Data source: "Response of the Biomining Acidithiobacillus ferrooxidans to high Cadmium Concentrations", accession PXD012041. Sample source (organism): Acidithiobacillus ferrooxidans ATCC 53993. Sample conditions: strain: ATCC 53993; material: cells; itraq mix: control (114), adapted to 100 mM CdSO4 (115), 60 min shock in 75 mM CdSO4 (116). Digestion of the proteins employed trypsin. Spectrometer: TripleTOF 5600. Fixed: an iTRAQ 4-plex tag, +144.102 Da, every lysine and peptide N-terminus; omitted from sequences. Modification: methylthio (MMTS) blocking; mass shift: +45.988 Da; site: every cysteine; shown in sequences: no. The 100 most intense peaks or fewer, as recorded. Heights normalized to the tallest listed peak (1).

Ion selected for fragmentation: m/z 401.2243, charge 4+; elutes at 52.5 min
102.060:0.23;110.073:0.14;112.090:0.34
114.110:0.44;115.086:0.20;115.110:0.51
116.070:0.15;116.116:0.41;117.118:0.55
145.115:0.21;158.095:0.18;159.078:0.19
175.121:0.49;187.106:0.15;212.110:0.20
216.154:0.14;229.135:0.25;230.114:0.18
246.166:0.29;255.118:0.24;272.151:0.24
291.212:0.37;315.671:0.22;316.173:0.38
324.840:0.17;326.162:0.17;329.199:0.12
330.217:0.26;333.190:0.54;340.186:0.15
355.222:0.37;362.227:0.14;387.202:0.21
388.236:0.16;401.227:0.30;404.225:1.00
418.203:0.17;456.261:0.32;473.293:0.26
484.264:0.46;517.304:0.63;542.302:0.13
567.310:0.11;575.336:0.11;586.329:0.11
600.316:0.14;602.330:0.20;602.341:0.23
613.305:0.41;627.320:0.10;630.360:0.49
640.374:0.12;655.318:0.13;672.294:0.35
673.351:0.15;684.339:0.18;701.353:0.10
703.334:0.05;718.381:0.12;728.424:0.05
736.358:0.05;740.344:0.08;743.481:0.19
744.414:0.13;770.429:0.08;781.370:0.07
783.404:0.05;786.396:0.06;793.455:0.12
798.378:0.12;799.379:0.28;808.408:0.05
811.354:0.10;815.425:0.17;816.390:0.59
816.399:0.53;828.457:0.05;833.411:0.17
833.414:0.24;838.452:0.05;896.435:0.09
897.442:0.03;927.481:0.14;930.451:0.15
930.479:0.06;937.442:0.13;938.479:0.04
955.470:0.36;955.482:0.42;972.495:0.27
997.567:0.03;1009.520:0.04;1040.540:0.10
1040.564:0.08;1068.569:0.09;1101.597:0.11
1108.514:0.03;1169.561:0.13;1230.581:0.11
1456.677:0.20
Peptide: AREEADRIIASAR (confidence 99%)
Elemental formula: C63[13C]3H116N23[15N]O22
Explained intensity: 44%
Bond coverage: 8 of 12
Protein: ATP synthase subunit b (atpF, B5ER46)
Location: 97-109
Protein's organism: Acidithiobacillus ferrooxidans
Precursor neutral mass: 1600.868 Da
Stretches of unproven order: A1-E3, A5-D6, S11-A12
Ions assigned:
404.225 y4
517.304 y5
117.118 reporter
333.190 y3
816.399 b6
115.110 reporter
175.121 y1
484.264 b3-NH3
114.110 reporter
116.116 reporter
613.305 b4-NH3
355.222 b2-NH3
955.470 b7-NH3
401.227 precursor^4
799.379 b6-NH3
972.495 b7
473.293 a3
315.671 b4^2
387.202 y4-NH3
684.339 b5-NH3
230.114 int ASA
158.095 y1-NH3
324.840 b7^3
542.302 y10-H2O^2
798.378 b6-H2O
1101.597 y10
1068.569 b8-NH3